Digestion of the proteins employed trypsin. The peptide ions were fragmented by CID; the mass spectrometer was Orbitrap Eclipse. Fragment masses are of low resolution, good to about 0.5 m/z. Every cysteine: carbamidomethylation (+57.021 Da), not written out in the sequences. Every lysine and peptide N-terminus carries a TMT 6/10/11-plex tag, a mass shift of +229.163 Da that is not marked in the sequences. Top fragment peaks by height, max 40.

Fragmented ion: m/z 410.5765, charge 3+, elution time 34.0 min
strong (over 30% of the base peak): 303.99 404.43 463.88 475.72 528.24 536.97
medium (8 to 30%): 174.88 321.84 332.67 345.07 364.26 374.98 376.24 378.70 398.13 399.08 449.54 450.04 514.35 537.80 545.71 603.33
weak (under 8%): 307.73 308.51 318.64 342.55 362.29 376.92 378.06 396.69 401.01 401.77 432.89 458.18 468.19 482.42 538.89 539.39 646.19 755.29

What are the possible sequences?
GRLAGIEER (confidence 0.95)

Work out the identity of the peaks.
174.88 y1 +R; 303.99 y2 +E; 432.89 y3 +E; 603.33 y5 +GI; 342.55 b5²⁺; 399.08 b6²⁺ +I; 463.88 b7²⁺ +E; 528.24 a3 or b8²⁺; 404.43 precursor-H2O³⁺